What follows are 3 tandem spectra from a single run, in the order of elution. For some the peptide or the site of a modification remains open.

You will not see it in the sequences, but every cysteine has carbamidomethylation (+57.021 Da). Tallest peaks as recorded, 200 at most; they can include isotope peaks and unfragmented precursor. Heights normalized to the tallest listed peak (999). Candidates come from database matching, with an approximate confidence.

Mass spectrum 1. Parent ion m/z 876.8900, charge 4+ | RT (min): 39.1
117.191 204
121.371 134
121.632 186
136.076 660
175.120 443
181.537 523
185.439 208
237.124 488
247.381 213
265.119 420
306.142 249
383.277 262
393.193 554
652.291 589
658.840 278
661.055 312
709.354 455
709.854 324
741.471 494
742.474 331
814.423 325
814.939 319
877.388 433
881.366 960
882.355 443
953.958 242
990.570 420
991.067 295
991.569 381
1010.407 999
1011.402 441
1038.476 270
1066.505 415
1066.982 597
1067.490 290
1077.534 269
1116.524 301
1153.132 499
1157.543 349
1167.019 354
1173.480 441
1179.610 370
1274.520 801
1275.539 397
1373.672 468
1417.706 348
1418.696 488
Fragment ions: 175.12 y(1) +R, 393.19 y(3) +MS, 652.29 y(5) +CV, 881.37 y(7) +ND, 1010.41 y(8) +E, 1173.48 y(9) +Y, 1274.52 y(10) +T, 383.28 b(3) +LLR, 1179.61 b(10), 658.84 b(11)(2+) +H, 1417.71 b(12) +T, 709.35 b(12)(2+), 814.42 b(14)(2+) +PI, 1066.51 b(19)(2+), 1157.54 b(21)-H2O(2+), 237.12 TY-CO internal, 265.12 TY internal, 136.08 Imm-Y, 709.85 b(12)(2+) 13C, 1011.40 y(8) 13C
Suggested sequence: LLRPENCPAQHTPICGDDGVTYENDCVMSR (very likely, 90%)
Calculated monoisotopic mass: 3503.5326 Da; Protein's organism: Mus musculus; Stretches of unproven order: L1-R3, P4-Q10, P13-I14, C15-G19, N24-D25, C26-V27, M28-S29

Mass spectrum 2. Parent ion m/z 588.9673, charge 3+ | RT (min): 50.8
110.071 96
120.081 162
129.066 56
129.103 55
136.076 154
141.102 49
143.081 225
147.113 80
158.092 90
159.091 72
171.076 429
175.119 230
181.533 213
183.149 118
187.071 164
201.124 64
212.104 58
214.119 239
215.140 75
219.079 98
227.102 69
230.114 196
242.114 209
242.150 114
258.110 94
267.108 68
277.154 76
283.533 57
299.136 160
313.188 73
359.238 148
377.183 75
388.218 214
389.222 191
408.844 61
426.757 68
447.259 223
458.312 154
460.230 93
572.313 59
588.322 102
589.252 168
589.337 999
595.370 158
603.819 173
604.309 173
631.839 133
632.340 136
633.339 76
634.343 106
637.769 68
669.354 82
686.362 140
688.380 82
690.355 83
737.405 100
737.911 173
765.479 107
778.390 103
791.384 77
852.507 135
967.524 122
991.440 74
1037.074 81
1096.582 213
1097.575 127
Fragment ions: 175.12 y(1) +R, 359.24 y(3) +LA, 458.31 y(4) +V, 595.37 y(5) +H, 765.48 y(7) +GL, 852.51 y(8) +S, 426.76 y(8)(2+), 967.52 y(9) +D, 1096.58 y(10) +E, 669.35 y(12)(2+) +LQ, 171.08 b(2) +[Formyl]-AA, 242.11 b(3) +A, 299.14 b(4) +G, 158.09 y(1)-NH3, 603.82 y(11)-H2O(2+), 604.31 y(11)-NH3(2+), 143.08 a(2), 214.12 a(3), 129.07 AG internal, 187.07 GE internal, 230.11 QE-CO internal, 242.15 LQ internal, 258.11 QE internal, 110.07 Imm-H
Suggested sequence: [Formyl]-AAAGELQEDSGLHVLAR (very likely, 90%)
Calculated monoisotopic mass: 1763.8802 Da; Protein's organism: Mus musculus; Stretches of unproven order: A1-A2, L6-Q7, G11-L12, L15-A16

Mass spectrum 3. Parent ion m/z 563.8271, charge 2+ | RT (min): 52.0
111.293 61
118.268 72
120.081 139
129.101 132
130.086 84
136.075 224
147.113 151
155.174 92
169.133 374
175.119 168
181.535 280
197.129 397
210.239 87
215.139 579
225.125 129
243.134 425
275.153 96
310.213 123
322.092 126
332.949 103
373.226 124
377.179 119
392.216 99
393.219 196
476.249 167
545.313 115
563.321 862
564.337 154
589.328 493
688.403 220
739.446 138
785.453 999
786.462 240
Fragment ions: 175.12 y(1) +R, 377.18 y(3) +S[Formyl]S, 476.25 y(4) +V, 589.33 y(5) +L, 688.40 y(6) +V, 785.45 y(7) +P, 243.13 b(2) +EI, 225.13 b(2)-H2O, 215.14 a(2), 169.13 VP-CO internal, 197.13 VP internal, 310.21 IVP internal, 786.46 y(7) 13C
Suggested sequence: EIVPVLVS[Formyl]SR (toss-up, 45%); else EIVPVLVSS[Formyl]R (toss-up, 45%)

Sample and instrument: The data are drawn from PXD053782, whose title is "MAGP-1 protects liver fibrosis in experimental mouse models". The sample material stems from Mus musculus. The sample: material: liver extracellular matrix scaffold; genotype: wild type (Mfap2+/+ littermate); treatment: carbon tetrachloride (CCl4) injection; time: 8 weeks of CCl4; extract: decellularized insoluble matrix, in-solution digest. Proteolysis was carried out with trypsin. Spectra from LTQ Orbitrap Elite, fragmentation method HCD.